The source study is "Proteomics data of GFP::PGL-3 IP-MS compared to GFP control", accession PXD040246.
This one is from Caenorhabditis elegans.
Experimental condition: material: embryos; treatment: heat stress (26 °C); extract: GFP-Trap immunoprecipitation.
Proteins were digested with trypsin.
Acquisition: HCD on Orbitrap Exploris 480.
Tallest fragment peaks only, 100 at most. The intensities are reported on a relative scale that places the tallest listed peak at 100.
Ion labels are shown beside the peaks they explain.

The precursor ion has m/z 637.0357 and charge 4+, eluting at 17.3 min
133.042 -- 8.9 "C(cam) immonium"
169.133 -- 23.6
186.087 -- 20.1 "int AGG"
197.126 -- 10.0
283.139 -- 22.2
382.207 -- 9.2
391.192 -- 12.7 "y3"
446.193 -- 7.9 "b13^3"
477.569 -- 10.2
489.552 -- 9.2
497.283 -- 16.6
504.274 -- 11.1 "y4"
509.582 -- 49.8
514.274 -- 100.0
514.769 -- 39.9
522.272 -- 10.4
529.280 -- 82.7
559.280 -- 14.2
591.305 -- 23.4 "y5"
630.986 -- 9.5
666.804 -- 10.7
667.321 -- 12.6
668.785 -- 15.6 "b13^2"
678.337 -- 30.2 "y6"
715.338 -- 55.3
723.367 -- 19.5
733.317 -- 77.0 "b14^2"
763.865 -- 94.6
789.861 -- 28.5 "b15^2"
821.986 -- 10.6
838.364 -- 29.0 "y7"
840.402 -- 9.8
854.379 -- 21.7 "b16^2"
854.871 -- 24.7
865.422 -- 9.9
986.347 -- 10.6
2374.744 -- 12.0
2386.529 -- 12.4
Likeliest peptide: RKPSAAGGDHDDEELEC[Carbamidomethyl]SSIESR
Conf.: strong, 90%
Formula: C100H161N33O43S
Intensity explained: 29%
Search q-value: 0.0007
Taxon: Caenorhabditis elegans
Neutral mass: 2544.114 Da
Residues the ladder does not order: R1-E13, E21-R23